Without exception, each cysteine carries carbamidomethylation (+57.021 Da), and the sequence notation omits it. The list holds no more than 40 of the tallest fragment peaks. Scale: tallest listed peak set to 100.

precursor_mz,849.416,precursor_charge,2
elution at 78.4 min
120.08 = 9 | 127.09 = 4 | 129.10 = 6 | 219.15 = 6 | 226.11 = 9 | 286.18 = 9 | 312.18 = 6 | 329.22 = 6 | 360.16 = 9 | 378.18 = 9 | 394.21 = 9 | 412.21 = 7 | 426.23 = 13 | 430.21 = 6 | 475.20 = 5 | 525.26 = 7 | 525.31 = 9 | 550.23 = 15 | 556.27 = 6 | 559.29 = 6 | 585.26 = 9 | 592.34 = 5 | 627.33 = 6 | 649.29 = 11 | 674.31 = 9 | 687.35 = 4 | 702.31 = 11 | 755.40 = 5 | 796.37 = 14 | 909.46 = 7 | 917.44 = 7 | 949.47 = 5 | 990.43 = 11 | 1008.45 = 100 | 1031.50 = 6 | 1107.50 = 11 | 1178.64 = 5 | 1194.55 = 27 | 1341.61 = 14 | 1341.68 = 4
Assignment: ATALFSVPDFVGDACK
Certainty: near certain
Next best: none in contention
Theoretical neutral mass: 1696.8131 Da; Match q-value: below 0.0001; Observed mass: 1696.817 Da
Matched peaks: 120.08 -> Imm-F | 129.10 -> y(1)-H2O | 226.11 -> b(3)-H2O | 360.16 -> int PDF | 378.18 -> y(3) | 475.20 -> y(4)-H2O | 550.23 -> y(5) | 649.29 -> y(6) | 796.37 -> y(7) | 990.43 -> y(9)-H2O | 1008.45 -> y(9) | 1107.50 -> y(10) | 1194.55 -> y(11) | 1341.61 -> y(12)

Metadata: The sample under study is from Cyprinus carpio. Sample conditions: material: skin mucus; treatment: Ichthyophthirius multifiliis exposure by cohabitation; time: 9 days post-exposure; group: exposed 9 days. Proteins were subjected to digestion with trypsin. MS used: TripleTOF 5600.